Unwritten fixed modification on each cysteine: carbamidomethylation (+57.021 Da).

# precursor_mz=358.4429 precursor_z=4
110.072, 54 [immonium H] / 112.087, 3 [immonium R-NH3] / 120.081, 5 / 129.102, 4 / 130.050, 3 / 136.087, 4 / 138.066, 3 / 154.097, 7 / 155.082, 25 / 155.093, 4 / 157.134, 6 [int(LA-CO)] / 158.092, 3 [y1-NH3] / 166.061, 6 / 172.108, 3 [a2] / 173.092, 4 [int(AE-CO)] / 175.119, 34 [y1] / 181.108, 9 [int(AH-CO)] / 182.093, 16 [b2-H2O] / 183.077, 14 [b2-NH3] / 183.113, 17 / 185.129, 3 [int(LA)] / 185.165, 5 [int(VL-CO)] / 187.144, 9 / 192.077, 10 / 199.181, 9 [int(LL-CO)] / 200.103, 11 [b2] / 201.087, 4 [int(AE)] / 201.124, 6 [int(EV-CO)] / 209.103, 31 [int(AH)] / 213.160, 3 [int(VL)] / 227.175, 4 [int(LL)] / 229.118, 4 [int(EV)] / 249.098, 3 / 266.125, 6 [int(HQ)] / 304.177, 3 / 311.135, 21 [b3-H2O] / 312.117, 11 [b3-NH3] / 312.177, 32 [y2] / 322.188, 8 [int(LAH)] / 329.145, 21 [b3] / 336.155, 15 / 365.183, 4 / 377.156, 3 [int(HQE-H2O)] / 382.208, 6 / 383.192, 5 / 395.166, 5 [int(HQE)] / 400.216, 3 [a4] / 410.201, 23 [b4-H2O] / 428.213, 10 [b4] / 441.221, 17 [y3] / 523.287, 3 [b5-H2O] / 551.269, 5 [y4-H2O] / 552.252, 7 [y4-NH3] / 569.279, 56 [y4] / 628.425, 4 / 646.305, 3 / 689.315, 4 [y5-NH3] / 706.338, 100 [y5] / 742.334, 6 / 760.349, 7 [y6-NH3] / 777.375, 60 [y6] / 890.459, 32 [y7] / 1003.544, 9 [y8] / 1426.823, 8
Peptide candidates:
1. QAEVLLAHQEHR: 99%
PTMs: none
Chemical formula: C61H99N21O19
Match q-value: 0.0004
Neutral mass: 1429.742 Da

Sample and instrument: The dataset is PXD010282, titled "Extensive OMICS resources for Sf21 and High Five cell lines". The study covers Spodoptera frugiperda and Trichoplusia ni. Digestion was done with trypsin. Fragment m/z values are singly charged equivalents where a charge could be assigned, and as recorded otherwise.